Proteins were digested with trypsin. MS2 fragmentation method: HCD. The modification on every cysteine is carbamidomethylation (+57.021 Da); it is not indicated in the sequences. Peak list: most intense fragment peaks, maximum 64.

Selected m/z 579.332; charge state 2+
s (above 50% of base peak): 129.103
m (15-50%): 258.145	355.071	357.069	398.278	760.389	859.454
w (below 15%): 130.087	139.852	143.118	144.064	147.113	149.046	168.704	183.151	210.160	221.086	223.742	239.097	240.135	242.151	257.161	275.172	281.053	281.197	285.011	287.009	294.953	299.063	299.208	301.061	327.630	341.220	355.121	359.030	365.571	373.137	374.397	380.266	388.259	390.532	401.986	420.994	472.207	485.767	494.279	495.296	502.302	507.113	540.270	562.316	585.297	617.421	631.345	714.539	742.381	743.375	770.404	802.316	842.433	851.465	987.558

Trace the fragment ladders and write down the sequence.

Precursor m/z 579.332 at 2+ works out to 1156.649 Da neutral mass.

Here is the y series, read from the C-terminus and starting from water plus a proton (19.018):
y1 147.113: +128.095 = K
y2 275.172: +128.059 = Q
y3 388.259: +113.087 = L/I
y4 502.302: +114.043 = N
y5 631.345: +129.043 = E
y6 760.389: +129.044 = E
y7 859.454: +99.065 = V
y8 987.558: +128.104 = K
Beyond the last y ion, up to the whole peptide (MH+): 170.10 = maybe A + V, or G + L/I; order not shown

b-ion ladder, read starting at the N-terminus, from a single proton (1.007):
b ion 299.208: +298.201 = a stretch of undetermined residues
b ion 398.278: +99.070 = V
b ion 770.404: +372.126 = a stretch of undetermined residues
Delta (MH+ - H2O - last b): 369.24 = a stretch of undetermined residues

Partial sequence: [gap 170.10]KVEENLQK. Each L may be isoleucine.

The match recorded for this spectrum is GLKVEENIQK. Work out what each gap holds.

GL weighs 170.106, for the gap of 170.10.
Peptide mass: 1156.645 Da (calculated).

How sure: 0.99
Fragment assignments: y1-H2O 129.103; y1-NH3 130.087; a2 143.118; y1 147.113; int. IQ 242.151; y2-H2O 257.161; y2-NH3 258.145; y2 275.172; b3-H2O 281.197; b3 299.208; int. EEN 373.137; b4-H2O 380.266; y3 388.259; b4 398.278; int. VEEN 472.207; y8-NH3 2+ 485.767; y8 2+ 494.279; y4 502.302; y5 631.345; y6-H2O 742.381; y6 760.389; b7 770.404; y7-NH3 842.433; y7 859.454; y8 987.558